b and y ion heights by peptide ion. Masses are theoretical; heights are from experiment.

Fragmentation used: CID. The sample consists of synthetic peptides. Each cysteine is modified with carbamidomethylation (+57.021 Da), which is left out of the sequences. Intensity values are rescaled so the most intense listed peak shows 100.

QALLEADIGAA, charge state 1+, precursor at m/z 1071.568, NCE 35
[426.271] 2 = b4
[517.262] 2 = y6
[555.314] 3 = b5
[626.351] 7 = b6
[646.304] 3 = y7
[741.378] 25 = b7
[759.388] 5 = y8
[854.462] 100 = b8
[872.472] 4 = y9
[911.483] 38 = b9
[982.520] 81 = b10

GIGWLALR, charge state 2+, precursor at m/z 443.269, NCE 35
[171.113] 21 = b2
[175.119] 7 = y1
[228.134] 7 = b3
[288.203] 13 = y2
[329.705] 3 = y5²⁺
[358.216] 15 = y6²⁺
[359.240] 48 = y3
[414.214] 53 = b4
[472.324] 92 = y4
[527.298] 33 = b5
[598.335] 11 = b6
[658.404] 16 = y5
[711.419] 9 = b7
[715.425] 100 = y6

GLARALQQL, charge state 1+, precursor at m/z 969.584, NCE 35
[398.251] 36 = b4
[469.288] 9 = b5
[572.340] 5 = y5
[582.372] 18 = b6
[710.431] 64 = b7
[728.441] 27 = y6
[799.478] 14 = y7
[838.489] 100 = b8

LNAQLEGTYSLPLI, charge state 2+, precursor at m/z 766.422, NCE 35
[245.186] 1 = y2
[299.171] 2 = b3
[342.239] 82 = y3
[427.230] 8 = b4
[455.323] 9 = y4
[540.314] 18 = b5
[542.355] 12 = y5
[669.357] 32 = b6
[705.418] 35 = y6
[726.378] 9 = b7
[806.466] 4 = y7
[827.426] 25 = b8
[863.487] 36 = y8
[990.489] 26 = b9
[992.530] 28 = y9
[1077.521] 11 = b10
[1105.614] 9 = y10
[1190.605] 100 = b11
[1233.672] 2 = y11
[1287.658] 2 = b12
[1400.742] 2 = b13

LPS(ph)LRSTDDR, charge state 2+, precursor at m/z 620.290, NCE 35
[175.119] 3 = y1
[211.144] 1 = b2
[290.146] 59 = y2
[367.683] 1 = b6²⁺
[375.180] 2 = y6²⁺
[378.142] 2 = b3
[431.723] 19 = y7²⁺
[475.721] 1 = b8²⁺
[491.227] 1 = b4
[506.221] 6 = y4
[515.222] 100 = y8²⁺
[533.234] 1 = b9²⁺
[563.748] 14 = y9²⁺
[593.253] 7 = y5
[647.328] 2 = b5
[749.354] 1 = y6
[835.407] 1 = b7
[862.438] 2 = y7
[950.434] 32 = b8
[1029.436] 2 = y8
[1065.461] 6 = b9

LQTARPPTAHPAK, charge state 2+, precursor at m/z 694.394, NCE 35
[218.150] 1 = y2
[242.150] 3 = b2
[315.203] 39 = y3
[343.198] 3 = b3
[414.235] 2 = b4
[452.262] 2 = y4
[523.299] 9 = y5
[537.296] 21 = b10²⁺
[570.336] 21 = b5
[573.823] 4 = y11²⁺
[585.823] 10 = b11²⁺
[621.341] 42 = b12²⁺
[637.852] 5 = y12²⁺
[667.389] 6 = b6
[818.452] 20 = y8
[865.489] 4 = b8
[936.526] 18 = b9
[974.553] 1 = y9
[1045.590] 9 = y10
[1073.585] 100 = b10
[1146.638] 7 = y11

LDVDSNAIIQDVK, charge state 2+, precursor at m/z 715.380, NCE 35
[229.118] 7 = b2
[246.181] 9 = y2
[328.187] 7 = b3
[361.208] 23 = y3
[443.214] 19 = b4
[489.267] 55 = y4
[494.277] 3 = y9²⁺
[530.246] 7 = b5
[551.791] 3 = y10²⁺
[601.325] 38 = y11²⁺
[602.351] 100 = y5
[644.289] 9 = b6
[658.838] 7 = y12²⁺
[786.472] 32 = y7
[828.410] 32 = b8
[900.515] 30 = y8
[941.494] 29 = b9
[987.547] 43 = y9
[1069.552] 17 = b10
[1102.574] 48 = y10
[1184.579] 19 = b11
[1201.642] 14 = y11
[1283.648] 49 = b12
[1316.669] 4 = y12

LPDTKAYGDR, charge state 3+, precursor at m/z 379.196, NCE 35
[175.119] 2 = y1
[211.144] 3 = b2
[291.138] 1 = y5²⁺
[326.171] 4 = b3
[347.167] 3 = y3
[355.185] 1 = y6²⁺
[405.709] 13 = y7²⁺
[463.222] 28 = y8²⁺
[481.235] 2 = b9²⁺
[510.231] 2 = y4
[511.749] 100 = y9²⁺
[555.314] 1 = b5
[581.268] 2 = y5

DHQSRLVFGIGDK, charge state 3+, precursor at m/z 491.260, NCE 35
[147.113] 6 = y1
[234.596] 8 = b4²⁺
[253.093] 46 = b2
[262.140] 3 = y2
[312.646] 10 = b5²⁺
[319.161] 14 = y3
[369.188] 24 = b6²⁺
[381.152] 7 = b3
[418.722] 39 = b7²⁺
[432.245] 4 = y4
[468.184] 3 = b4
[502.798] 6 = y9²⁺
[520.767] 18 = b9²⁺
[546.314] 52 = y10²⁺
[577.309] 13 = b10²⁺
[605.820] 11 = b11²⁺
[610.343] 100 = y11²⁺
[624.285] 3 = b5
[636.335] 44 = y6
[663.333] 27 = b12²⁺
[735.404] 6 = y7
[737.369] 6 = b6
[836.437] 10 = b7
[848.488] 4 = y8
[983.506] 1 = b8
[1040.527] 1 = b9

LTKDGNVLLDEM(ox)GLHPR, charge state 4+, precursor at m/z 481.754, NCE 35
[215.139] 1 = b2
[272.172] 3 = y2
[343.234] 2 = b3
[361.847] 8 = y9³⁺
[363.689] 1 = y6²⁺
[364.701] 6 = b7²⁺
[399.541] 13 = y10³⁺
[409.231] 3 = y3
[421.243] 13 = b8²⁺
[428.211] 5 = y7²⁺
[432.564] 2 = y11³⁺
[470.578] 2 = y12³⁺
[485.724] 2 = y8²⁺
[535.298] 1 = b10²⁺
[542.266] 100 = y9²⁺
[570.626] 8 = y15³⁺
[579.336] 2 = y5
[598.808] 25 = y10²⁺
[599.819] 6 = b11²⁺
[604.309] 11 = y16³⁺
[629.325] 3 = b6
[648.342] 2 = y11²⁺
[728.394] 12 = b7
[841.478] 3 = b8

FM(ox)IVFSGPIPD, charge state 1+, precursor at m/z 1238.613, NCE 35
[498.256] 2 = y5
[507.264] 3 = b4
[585.288] 8 = y6
[654.332] 4 = b5
[732.356] 13 = y7
[741.364] 9 = b6
[798.385] 10 = b7
[831.425] 4 = y8
[895.438] 4 = b8
[944.509] 27 = y9
[1008.522] 100 = b9
[1105.575] 5 = b10

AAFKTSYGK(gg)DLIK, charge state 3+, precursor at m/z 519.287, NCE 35
[244.658] 2 = y4²⁺
[260.197] 4 = y2
[290.150] 1 = b3
[365.727] 6 = y5²⁺
[373.281] 6 = y3
[394.237] 11 = y6²⁺
[418.245] 2 = b4
[475.769] 7 = y7²⁺
[488.308] 9 = y4
[534.777] 3 = b9²⁺
[569.809] 3 = y9²⁺
[592.291] 6 = b10²⁺
[606.325] 7 = b6
[633.856] 19 = y10²⁺
[648.833] 7 = b11²⁺
[705.375] 25 = b12²⁺
[707.390] 100 = y11²⁺
[730.446] 4 = y5
[742.909] 15 = y12²⁺
[769.388] 9 = b7
[787.467] 12 = y6
[826.409] 2 = b8
[950.531] 1 = y7
[1138.610] 2 = y9

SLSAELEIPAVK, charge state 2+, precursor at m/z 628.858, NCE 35
[201.123] 6 = b2
[246.181] 2 = y2
[288.155] 4 = b3
[317.218] 1 = y3
[359.193] 1 = b4
[414.271] 100 = y4
[449.766] 4 = y8²⁺
[485.284] 1 = y9²⁺
[488.235] 11 = b5
[527.355] 32 = y5
[528.800] 18 = y10²⁺
[585.342] 2 = y11²⁺
[601.319] 20 = b6
[656.398] 44 = y6
[730.362] 34 = b7
[769.482] 34 = y7
[843.446] 58 = b8
[898.524] 16 = y8
[940.499] 2 = b9
[969.562] 9 = y9
[1011.536] 1 = b10
[1056.594] 26 = y10
[1110.604] 36 = b11

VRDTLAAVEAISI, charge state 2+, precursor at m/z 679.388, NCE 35
[219.134] 8 = y2
[332.218] 4 = y3
[403.255] 5 = y4
[413.743] 4 = b8²⁺
[472.251] 2 = b4
[478.264] 10 = b9²⁺
[513.783] 71 = b10²⁺
[532.298] 20 = y5
[570.325] 100 = b11²⁺
[585.336] 8 = b5
[613.841] 60 = b12²⁺
[631.366] 12 = y6
[656.373] 17 = b6
[702.403] 4 = y7
[727.410] 12 = b7
[773.440] 3 = y8
[826.478] 35 = b8
[955.521] 13 = b9
[1026.558] 36 = b10
[1139.642] 41 = b11
[1226.674] 2 = b12